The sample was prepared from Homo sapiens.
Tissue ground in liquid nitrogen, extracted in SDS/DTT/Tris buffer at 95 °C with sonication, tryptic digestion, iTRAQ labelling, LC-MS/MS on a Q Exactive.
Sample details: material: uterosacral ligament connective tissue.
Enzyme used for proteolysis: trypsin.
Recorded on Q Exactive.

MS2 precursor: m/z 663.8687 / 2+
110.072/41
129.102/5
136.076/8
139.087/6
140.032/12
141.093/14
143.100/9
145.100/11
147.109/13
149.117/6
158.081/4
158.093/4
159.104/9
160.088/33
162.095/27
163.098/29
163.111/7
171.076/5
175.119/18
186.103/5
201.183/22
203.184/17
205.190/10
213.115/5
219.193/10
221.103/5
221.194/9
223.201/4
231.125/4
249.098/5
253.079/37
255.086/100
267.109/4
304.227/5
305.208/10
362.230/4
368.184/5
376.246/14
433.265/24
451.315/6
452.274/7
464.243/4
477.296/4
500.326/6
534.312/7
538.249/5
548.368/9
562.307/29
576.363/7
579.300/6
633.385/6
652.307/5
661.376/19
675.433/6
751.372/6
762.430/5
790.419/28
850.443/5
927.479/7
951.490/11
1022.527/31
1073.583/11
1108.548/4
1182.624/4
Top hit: (+304.21)-ATVVYQGER, high, 90%
Modifications: an iTRAQ 8-plex tag on the N-terminus; Formula: C51[13C]7H95N16[15N]O18; Monoisotopic mass: 1325.7246 Da; Intensity explained: 12%; Cleavages seen: 5 of 8; Measured neutral mass: 1325.723 Da
Peak assignments:
- 136.076: immonium Y
- 158.093: y1-NH3
- 175.119: y1
- 376.246: b1
- 477.296: b2
- 548.368: a3
- 576.363: b3
- 652.307: y5
- 675.433: b4
- 751.372: y6
- 850.443: y7
- 951.490: y8